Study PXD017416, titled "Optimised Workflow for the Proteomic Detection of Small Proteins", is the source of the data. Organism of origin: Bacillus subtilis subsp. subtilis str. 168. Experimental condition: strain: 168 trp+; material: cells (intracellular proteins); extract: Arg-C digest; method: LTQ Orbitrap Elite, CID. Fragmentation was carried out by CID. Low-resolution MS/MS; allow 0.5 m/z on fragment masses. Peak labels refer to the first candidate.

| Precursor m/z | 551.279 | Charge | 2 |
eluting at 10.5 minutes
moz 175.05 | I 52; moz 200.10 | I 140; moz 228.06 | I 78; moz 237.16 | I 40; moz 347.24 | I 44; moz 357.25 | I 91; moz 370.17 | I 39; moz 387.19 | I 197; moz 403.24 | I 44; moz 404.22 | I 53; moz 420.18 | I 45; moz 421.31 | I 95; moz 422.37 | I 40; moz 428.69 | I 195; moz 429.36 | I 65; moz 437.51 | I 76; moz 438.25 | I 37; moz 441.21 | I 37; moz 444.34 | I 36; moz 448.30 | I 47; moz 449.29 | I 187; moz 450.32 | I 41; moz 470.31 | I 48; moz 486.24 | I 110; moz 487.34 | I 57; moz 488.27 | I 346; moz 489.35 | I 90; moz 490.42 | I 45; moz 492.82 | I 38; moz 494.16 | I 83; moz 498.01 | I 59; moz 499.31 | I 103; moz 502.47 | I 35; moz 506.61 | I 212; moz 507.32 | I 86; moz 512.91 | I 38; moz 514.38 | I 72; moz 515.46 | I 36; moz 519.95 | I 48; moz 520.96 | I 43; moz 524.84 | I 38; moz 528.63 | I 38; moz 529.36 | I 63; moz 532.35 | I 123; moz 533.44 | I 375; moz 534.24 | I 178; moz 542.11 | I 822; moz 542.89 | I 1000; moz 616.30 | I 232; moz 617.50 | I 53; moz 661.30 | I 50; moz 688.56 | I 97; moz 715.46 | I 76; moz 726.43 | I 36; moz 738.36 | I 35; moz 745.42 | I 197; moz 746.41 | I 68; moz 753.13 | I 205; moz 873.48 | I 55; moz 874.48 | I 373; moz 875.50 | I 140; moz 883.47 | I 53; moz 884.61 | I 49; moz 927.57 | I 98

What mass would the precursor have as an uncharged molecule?
Multiplying (m/z − 1.00728) by 2 gives a neutral mass of 1100.543 Da.

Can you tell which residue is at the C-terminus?
Arginine (R)

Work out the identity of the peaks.
175.05 -> y1 +R, 387.19 -> y3 +PD, 488.27 -> y4 +T, 616.30 -> y5 +K, 745.42 -> y6 +E, 874.48 -> y7 +E, 357.25 -> b3 +NIE, 486.24 -> b4 +E, 715.46 -> b6 +KT, 927.57 -> b8 +PD, 370.17 -> y3-NH3, 470.31 -> y4-H2O, 200.10 -> a2, 542.11 -> parent-H2O 2+, 489.35 -> y4 iso1, 746.41 -> y6 iso1, 875.50 -> y7 iso1

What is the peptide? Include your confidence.
NIEEKTPDR, very strong

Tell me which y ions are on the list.
y1, y3, y4, y5, y6 and y7.

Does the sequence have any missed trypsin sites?
1: after K5.